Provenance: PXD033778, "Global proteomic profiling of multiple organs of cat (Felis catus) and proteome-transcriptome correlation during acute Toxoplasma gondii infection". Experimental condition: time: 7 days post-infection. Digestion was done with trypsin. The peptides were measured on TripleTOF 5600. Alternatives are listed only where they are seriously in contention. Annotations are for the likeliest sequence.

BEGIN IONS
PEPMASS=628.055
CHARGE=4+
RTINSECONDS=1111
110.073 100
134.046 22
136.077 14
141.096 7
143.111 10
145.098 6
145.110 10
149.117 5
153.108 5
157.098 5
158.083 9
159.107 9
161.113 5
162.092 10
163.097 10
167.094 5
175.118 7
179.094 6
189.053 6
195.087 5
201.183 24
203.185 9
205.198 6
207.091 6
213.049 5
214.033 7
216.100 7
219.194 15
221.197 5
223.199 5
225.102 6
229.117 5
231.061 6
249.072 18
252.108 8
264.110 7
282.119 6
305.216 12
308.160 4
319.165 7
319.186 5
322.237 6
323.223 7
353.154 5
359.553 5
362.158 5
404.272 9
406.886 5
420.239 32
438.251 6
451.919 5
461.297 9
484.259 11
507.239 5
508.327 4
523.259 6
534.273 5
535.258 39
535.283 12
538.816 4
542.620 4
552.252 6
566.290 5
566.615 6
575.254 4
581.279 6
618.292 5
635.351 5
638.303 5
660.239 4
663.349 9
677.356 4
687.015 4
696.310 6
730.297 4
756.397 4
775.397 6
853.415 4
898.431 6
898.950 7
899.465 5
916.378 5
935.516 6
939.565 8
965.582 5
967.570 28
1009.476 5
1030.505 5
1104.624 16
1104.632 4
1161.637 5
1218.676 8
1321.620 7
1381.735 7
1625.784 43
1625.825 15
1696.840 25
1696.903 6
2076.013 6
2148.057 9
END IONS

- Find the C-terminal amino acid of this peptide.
  Aspartate (D)

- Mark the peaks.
  - y1, 134.046
- y2, 249.072
- y3, 362.158
- b1, 420.239
- b2, 535.258
- b3, 967.570
- b4, 1104.624
- b5, 1161.637
- b6, 1218.676
- b7, 1381.735
- b9, 1625.784
- b10, 1696.840
- b10(3+), 566.290
- b15, 2148.057
- y2-18, 231.061
- b14-17(2+), 1030.505
- a3, 939.565
- internal-HG-28, 167.094
- internal-HG, 195.087
- internal-SGA, 216.100
- internal-LD, 229.117
- internal-HGG, 252.108
- internal-HSG-18, 264.110
- internal-HSG, 282.119
- internal-HSGA, 353.154
- immonium H, 110.073
- immonium Y, 136.077

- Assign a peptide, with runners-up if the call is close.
  (itraq8)-DDK(itraq8)HGGYEDAVHSGALDD - 99%

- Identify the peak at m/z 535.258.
  The ion b2 accounts for m/z 535.258: the first 2 residues (DD), charge 1+.

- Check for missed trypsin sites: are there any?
  The chain stayed uncut after K3, which makes 1.

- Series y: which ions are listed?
  y1, y2 and y3.